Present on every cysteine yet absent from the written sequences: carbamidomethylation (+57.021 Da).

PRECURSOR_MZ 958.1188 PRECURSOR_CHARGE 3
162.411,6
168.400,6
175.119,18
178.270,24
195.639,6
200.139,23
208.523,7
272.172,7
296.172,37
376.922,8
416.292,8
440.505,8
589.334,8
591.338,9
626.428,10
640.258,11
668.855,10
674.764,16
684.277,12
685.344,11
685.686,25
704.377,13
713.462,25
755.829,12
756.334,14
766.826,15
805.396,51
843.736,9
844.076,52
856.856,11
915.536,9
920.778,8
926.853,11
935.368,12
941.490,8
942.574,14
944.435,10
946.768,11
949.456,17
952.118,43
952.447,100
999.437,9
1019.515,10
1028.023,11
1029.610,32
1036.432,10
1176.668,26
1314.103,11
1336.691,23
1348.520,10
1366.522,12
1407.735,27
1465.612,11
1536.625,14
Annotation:
* 175.119 = y(1) +R
* 416.292 = y(3) +LK
* 626.428 = y(5) +PL
* 713.462 = y(6) +S
* 942.574 = y(8) +TQ
* 1029.610 = y(9) +S
* 1176.668 = y(10) +F
* 1336.691 = y(11) +C
* 668.855 = y(11)^2
* 1407.735 = y(12) +A
* 704.377 = y(12)^2
* 935.368 = b(7)
* 1036.432 = b(8) +T
* 640.258 = b(10)^2 +QD
* 1366.522 = b(11) +S
* 1465.612 = b(12) +V
* 1536.625 = b(13) +A
* 200.139 = y(3)-NH3^2
* 1348.520 = b(11)-H2O
* 674.764 = b(11)-H2O^2
* 952.118 = p-H2O^3
* 952.447 = p-NH3^3
Sequence: TLRECCDTQDSVACFSTQSPLLKR
Conf.: near certain
Modified residues: only the fixed ones | Monoisotopic mass: 2871.3313 Da | Precursor mass error: +1.1 ppm | Share of listed intensity explained: 51% | Backbone bonds with an ion: 13 of 23 | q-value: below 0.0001 | Protein match: Vitamin D-binding protein (Gc, P21614) | Observed mass: 2871.335 Da

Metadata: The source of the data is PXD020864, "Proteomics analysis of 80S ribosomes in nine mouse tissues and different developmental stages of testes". The sample originates from Mus musculus. The sample: material: liver; time: adult; extract: 80S ribosome (monosome) proteins. Digestion: trypsin. Acquisition details: instrument Orbitrap Fusion Lumos, fragmentation HCD.